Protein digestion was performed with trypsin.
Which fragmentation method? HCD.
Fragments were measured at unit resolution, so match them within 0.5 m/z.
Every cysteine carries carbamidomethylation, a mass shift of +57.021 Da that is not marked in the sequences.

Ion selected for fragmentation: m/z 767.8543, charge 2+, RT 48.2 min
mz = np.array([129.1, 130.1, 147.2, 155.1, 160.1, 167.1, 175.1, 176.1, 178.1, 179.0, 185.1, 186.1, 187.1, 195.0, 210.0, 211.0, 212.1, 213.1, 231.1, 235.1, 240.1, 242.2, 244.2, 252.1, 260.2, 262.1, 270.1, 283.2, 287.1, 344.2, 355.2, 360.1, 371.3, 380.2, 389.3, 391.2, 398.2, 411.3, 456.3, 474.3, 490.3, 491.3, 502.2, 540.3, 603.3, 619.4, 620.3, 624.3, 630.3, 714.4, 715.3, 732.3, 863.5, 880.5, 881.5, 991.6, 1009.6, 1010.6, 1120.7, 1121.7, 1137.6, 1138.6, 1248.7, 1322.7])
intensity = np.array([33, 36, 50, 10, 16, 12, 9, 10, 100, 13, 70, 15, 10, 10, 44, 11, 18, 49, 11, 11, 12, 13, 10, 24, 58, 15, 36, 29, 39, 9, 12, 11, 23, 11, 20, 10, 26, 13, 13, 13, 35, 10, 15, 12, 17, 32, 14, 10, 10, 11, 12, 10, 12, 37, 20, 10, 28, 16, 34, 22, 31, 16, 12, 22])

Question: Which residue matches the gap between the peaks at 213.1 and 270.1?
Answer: It works out to 57.0, which fits glycine (G) (residue mass 57.0).

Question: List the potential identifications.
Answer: DPGQQENFETELK
Match probability: 99%
Also possible: n/a

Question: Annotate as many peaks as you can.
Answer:
- 185.1: a2
- 260.2: y2
- 147.2: y1
- 213.1: b2
- 880.5: y7
- 270.1: b3
- 490.3: y4
- 129.1: y1-H2O
- 619.4: y5
- 1137.6: y9
- 1009.6: y8
- 398.2: b4
- 252.1: b3-H2O
- 371.3: y3-H2O
- 1322.7: y11
- 881.5: y7 isotope
- 389.3: y3
- 1138.6: y9 isotope
- 1010.6: y8 isotope
- 620.3: y5 isotope
- 242.2: a3 or y2-H2O
- 1248.7: y10-NH3
- 863.5: y7-NH3
- 380.2: b4-H2O
- 991.6: y8-H2O
- 491.3: y4 isotope

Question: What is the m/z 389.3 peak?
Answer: m/z 389.3, ion y3, the last 3 residues (ELK), charge 1+.